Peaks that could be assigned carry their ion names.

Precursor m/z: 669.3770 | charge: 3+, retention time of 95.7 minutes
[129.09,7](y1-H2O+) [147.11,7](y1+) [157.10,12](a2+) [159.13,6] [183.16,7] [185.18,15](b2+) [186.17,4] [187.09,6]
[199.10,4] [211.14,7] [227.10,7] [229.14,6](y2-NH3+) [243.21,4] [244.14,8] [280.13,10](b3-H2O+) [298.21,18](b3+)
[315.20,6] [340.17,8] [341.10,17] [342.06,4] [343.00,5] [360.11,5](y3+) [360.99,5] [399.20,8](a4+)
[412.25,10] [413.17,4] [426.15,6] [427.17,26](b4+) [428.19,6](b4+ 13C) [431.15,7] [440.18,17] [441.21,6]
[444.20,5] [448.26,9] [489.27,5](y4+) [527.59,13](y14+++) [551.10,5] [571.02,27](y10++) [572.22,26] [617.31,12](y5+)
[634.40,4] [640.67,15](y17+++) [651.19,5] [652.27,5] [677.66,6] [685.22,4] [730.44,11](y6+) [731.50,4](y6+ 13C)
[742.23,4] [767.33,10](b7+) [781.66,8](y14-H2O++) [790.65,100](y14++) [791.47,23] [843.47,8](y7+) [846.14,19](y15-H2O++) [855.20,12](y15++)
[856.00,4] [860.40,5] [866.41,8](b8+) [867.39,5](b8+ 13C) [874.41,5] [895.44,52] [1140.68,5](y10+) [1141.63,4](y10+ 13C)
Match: SPLEPENVPSLLLKENVK - confident, 99%
Chemical formula: C90H152N22O29; Mass error: -0.2 ppm; Bonds covered: 12 of 17; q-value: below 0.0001; Organism: Mus musculus; Observed mass: 2005.109 Da

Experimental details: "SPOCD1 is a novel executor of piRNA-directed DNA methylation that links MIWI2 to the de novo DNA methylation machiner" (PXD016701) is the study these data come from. The specimen is from Mus musculus. Recorded for this sample: material: foetal testis; time: embryonic day 16.5; genotype: wild type; treatment: benzonase; extract: anti-HA immunoprecipitation. Proteins were proteolysed with trypsin. For these measurements the instrument was Orbitrap Fusion Lumos and fragmentation was done by HCD. Low-resolution MS/MS; allow 0.5 m/z on fragment masses.